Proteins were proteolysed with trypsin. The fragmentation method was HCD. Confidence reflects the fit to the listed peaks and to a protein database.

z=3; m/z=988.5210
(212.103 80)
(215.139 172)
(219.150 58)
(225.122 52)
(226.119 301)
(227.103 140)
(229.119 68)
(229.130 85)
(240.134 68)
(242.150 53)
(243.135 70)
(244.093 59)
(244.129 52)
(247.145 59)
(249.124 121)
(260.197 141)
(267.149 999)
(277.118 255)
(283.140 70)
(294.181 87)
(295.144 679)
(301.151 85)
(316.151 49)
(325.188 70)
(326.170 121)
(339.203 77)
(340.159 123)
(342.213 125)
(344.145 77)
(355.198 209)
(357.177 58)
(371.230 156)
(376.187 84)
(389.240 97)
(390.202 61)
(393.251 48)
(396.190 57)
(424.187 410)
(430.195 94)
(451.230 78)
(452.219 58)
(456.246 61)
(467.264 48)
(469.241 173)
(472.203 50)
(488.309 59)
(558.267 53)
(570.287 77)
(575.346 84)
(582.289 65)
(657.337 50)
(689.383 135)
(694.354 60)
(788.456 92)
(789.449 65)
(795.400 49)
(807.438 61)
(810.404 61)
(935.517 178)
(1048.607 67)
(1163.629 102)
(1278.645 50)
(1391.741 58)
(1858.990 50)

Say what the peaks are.
267.149  a2
295.144  b2
424.187  b3
226.119  internal-PQ
277.118  internal-FE
355.198  internal-PEK
935.517  y8
469.241  internal-PEKN
215.139  internal-IT
371.230  y3-H2O
260.197  y2
227.103  internal-PE
689.383  y6
340.159  internal-NPQ
249.124  internal-FE-CO
1163.629  y10
389.240  y3
430.195  internal-NSVE
788.456  y7
301.151  internal-VNS
575.346  y5
376.187  internal-DIF
212.103  internal-NP
339.203  internal-PQL
344.145  internal-DLD
243.135  internal-EI
283.140  internal-VNS-H2O
229.119  internal-DL
1048.607  y9
582.289  internal-PQLQD
390.202  internal-FEI
456.246  internal-TPEK
694.354  internal-PEKNPQ
247.145  internal-FV
488.309  y4
244.093  internal-QD
219.150  internal-FV-CO
357.177  internal-LQD
1391.741  y12
396.190  a3
242.150  internal-QL
225.122  internal-EI-H2O
657.337  b11-H2O 2+
472.203  internal-QDLD
316.151  internal-SVE
467.264  internal-PQLQ

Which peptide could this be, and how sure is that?
FFEITPEKNPQLQDLDIFVNSVEIK
ID confidence: confident

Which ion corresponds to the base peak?
The peak at m/z 267.149 comes from a2, that is, the first 2 residues (FF), charge 1+, minus CO.

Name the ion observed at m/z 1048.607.
The peak at m/z 1048.607 is assigned to y9, which represents the last 9 residues (IFVNSVEIK), charge 1+.

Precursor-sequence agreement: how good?
The calculated m/z is 988.5182, so the error is +2.8 ppm.

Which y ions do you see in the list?
y2, y3, y4, y5, y6, y7, y8, y9, y10 and y12.